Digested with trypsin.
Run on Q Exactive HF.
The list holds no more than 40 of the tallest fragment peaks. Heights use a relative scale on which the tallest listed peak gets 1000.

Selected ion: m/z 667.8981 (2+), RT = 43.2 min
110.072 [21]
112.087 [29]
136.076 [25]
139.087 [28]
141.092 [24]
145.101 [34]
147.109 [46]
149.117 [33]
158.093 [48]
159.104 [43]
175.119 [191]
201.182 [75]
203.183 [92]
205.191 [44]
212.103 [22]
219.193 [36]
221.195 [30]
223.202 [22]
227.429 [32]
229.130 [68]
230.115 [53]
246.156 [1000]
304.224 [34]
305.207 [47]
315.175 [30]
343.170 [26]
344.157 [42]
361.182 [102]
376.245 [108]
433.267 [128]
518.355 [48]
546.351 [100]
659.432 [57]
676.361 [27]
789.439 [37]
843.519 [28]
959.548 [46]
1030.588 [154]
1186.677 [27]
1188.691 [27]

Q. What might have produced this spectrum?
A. [iTRAQ8plex]-AGILTTLN[Deamidated]AR
ID confidence: confident

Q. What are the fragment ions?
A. y(1) = 175.119, y(2) = 246.156, y(3) = 361.182, y(6) = 676.361, y(7) = 789.439, y(9) = 959.548, b(1) = 376.245, b(2) = 433.267, b(3) = 546.351, b(4) = 659.432, y(1)-NH3 = 158.093, y(2)-NH3 = 229.130, y(3)-H2O = 343.170, y(3)-NH3 = 344.157, b(6)-H2O = 843.519, a(3) = 518.355, R-NH3 immonium = 112.087

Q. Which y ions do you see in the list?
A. y1, y2, y3, y6, y7 and y9.

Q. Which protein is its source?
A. DNA replication licensing factor MCM7 (MCM7, A0A452GBA8), residues 472 to 481.

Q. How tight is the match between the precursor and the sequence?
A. The theoretical value, m/z 667.9009, yields a relative error of -4.2 ppm.

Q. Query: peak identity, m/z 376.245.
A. Peak m/z 376.245 -> b(1): the first residue (A), charge 1+.